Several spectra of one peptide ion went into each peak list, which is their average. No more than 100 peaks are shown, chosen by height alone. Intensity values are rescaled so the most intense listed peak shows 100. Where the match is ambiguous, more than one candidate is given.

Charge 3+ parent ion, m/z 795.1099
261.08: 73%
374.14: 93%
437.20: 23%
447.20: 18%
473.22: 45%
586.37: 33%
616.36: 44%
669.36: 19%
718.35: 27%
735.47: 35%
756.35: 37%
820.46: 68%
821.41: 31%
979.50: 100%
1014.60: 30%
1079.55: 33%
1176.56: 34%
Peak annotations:
y2: 261.08
y3: 374.14
y4: 473.22
y5: 586.37
y7: 820.46
y11: 1176.56
y20++: 1079.55
b7: 735.47
b9: 979.50
b7-NH3: 718.35
y7 isotope: 821.41
Best match: KPLLIVAEDVEGDALSM[Oxidation]LVLNK, probable, 90%
Modifications: oxidation on M17
Molecular formula: C106H183N25O34S
Explained intensity: 77%

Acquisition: Source organism: Zea mays. The peptide ions were fragmented by HCD. Expect fragment mass errors of up to 0.5 m/z.